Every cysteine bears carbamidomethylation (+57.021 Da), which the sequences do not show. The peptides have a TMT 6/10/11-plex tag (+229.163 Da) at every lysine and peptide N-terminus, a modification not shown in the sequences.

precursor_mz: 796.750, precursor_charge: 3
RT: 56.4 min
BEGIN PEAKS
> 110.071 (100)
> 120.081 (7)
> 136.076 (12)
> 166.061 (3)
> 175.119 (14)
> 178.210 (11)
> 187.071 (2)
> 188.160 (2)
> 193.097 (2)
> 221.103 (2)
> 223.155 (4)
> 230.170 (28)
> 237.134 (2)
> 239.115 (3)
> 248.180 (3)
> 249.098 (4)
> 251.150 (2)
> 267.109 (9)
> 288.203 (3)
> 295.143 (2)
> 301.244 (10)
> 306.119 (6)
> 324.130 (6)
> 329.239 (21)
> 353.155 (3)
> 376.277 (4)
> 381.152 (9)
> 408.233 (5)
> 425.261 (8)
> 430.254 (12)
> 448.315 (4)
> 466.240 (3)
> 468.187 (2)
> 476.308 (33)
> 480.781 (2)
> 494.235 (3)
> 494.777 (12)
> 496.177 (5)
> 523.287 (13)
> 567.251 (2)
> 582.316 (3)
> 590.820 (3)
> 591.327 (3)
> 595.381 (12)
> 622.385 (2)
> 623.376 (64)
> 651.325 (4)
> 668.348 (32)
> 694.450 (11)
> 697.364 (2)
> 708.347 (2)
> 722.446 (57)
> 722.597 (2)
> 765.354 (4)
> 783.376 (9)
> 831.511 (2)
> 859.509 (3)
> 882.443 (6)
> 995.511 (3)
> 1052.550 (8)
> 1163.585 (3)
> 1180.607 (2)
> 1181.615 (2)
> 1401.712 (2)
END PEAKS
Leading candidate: VFFVHEGYQGLVDGGEHIR
Conf.: high
Mods: only the fixed ones
Chemical formula: C107[13C]4H163N28[15N]O30
Backbone bonds with an ion: 16 of 18
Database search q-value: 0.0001
From protein: ATP-dependent 6-phosphofructokinase, muscle type (Pfkm, P47857)
Taxon: Mus musculus
Neutral mass: 2387.228 Da
Assignments: Imm-H 110.071 | Imm-F 120.081 | Imm-Y 136.076 | y1 175.119 | int(EG) 187.071 | int(HI-CO) 223.155 | tag ion 230.170 | int(VH) 237.134 | int(HE-CO) 239.115 | int(HE-H2O) 249.098 | int(HI) 251.150 | int(HE) 267.109 | y2 288.203 | int(FF) 295.143 | a1 301.244 | int(HEG-H2O) 306.119 | int(HEG) 324.130 | b1 329.239 | int(GGEH) 381.152 | y3-NH3 408.233 | y3 425.261 | b5++ 430.254 | a2 448.315 | b2 476.308 | b6++ 494.777 | b7++ 523.287 | a3 595.381 | b3 623.376 | y6-NH3 651.325 | y6 668.348 | a4 694.450 | b10++ 697.364 | b4 722.446 | y7 783.376 | a5 831.511 | b5 859.509 | y8 882.443 | y10 1052.550 | y11-NH3 1163.585 | y11 1180.607 | y11 13C 1181.615

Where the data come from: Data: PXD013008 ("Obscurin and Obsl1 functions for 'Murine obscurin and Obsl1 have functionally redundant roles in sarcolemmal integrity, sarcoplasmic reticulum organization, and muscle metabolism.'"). The sample analysed here came from Mus musculus. Whole muscle lysed, acto-myosin removed by precipitation, trypsin digest, isobaric TMT labelling, pooled and fractionated by high pH reverse phase; nano UPLC C18 on Orbitrap with HCD and EThcD fragmentation. Conditions of this sample: run type: fraction series; material: soleus muscle. The digestion used trypsin. MS2 spectra: HCD, acquired on LTQ Orbitrap Elite.